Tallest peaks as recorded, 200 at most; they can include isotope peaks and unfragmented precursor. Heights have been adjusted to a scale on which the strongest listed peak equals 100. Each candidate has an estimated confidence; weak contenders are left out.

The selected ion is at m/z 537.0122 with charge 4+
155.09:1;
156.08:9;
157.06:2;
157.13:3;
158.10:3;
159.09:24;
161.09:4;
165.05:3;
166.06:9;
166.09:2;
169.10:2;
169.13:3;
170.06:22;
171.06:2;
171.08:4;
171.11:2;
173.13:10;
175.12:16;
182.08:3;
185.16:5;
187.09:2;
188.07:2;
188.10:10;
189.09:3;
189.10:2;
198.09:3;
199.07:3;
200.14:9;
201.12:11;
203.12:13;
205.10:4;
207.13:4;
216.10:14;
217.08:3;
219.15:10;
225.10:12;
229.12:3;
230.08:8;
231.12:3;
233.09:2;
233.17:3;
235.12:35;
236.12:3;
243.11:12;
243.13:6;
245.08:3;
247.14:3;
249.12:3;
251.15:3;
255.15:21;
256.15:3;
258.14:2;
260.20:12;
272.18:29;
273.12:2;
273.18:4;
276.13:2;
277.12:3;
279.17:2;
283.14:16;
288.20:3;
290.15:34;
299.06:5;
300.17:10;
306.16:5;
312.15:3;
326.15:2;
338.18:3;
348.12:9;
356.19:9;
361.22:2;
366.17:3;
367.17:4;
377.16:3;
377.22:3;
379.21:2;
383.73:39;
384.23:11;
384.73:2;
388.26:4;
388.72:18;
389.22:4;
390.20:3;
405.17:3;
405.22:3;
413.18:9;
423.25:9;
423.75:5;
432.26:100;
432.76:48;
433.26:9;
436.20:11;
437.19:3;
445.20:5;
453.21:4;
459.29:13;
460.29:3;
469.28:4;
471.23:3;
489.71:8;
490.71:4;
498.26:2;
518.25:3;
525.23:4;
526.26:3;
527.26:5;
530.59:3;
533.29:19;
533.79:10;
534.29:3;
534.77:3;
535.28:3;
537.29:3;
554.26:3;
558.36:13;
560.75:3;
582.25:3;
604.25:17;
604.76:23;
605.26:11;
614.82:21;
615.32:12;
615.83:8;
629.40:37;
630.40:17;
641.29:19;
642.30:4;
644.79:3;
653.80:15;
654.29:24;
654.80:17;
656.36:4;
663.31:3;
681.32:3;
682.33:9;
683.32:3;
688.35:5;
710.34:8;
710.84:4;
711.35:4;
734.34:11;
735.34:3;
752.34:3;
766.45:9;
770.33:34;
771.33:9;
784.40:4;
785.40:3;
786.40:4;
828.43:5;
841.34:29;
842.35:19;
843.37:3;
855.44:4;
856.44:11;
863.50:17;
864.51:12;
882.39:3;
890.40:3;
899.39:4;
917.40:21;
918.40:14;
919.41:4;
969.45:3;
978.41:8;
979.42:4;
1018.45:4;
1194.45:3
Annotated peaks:
m/z 260.20: y2 +LK
m/z 388.26: y4 +GA
m/z 459.29: y5 +A
m/z 558.36: y6 +V
m/z 629.40: y7 +A
m/z 766.45: y8 +H
m/z 383.73: y8 2+
m/z 863.50: y9 +P
m/z 432.26: y9 2+
m/z 533.29: y11 2+ +SD
m/z 614.82: y12 2+ +Y
m/z 688.35: y13 2+ +F
m/z 189.09: b2 +ST
m/z 413.18: b4 +SH
m/z 526.26: b5 +L
m/z 641.29: b6 +D
m/z 770.33: b7 +E
m/z 917.40: b8 +F
m/z 171.08: b2-H2O
m/z 198.09: b4-H2O 2+
m/z 899.39: b8-H2O
m/z 161.09: a2
m/z 306.16: internal PHA
m/z 338.18: internal SHL
m/z 366.17: internal HLD
m/z 379.21: internal HAVA
m/z 405.22: internal PHAV
m/z 453.21: internal SHLD
m/z 384.23: y8 2+ iso1
m/z 384.73: y8 2+ iso2
m/z 432.76: y9 2+ iso1
m/z 433.26: y9 2+ iso2
m/z 460.29: y5 iso1
m/z 533.79: y11 2+ iso1
m/z 534.29: y11 2+ iso2
m/z 615.32: y12 2+ iso1
m/z 615.83: y12 2+ iso2
m/z 630.40: y7 iso1
m/z 642.30: b6 iso1
m/z 771.33: b7 iso1
m/z 864.51: y9 iso1
m/z 918.40: b8 iso1
m/z 919.41: b8 iso2
Likeliest peptide: STSHLDEFYSDPHAVAGALK
Confidence: high, 99%
PTMs: none
Elemental formula: C95H141N25O32
Share of listed intensity explained: 40%
Protein match: Rho GTPase-activating protein 17 (ARHGAP17, Q68EM7)
Residues: 306-325
Precursor neutral mass: 2144.020 Da
Order taken from the database: S1-T2, S3-H4, S10-D11, G17-A18, L19-K20
Looks chimeric with: NTAEWLLSH, 2+, precursor 535.77. Ions: y1 156.08, b2 216.10, y2 243.11, y3 356.19, y4 469.28, y6 784.40, y7 855.44

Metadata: Sample source (organism): Homo sapiens. Experimental condition: material: peripheral blood mononuclear cell nuclear extract; treatment: none (nuclear proteome); extract: nuclear extract, FASP digest; method: label-free, SAX fractionation; fraction: SAX pH 5. How were the ions fragmented? By HCD.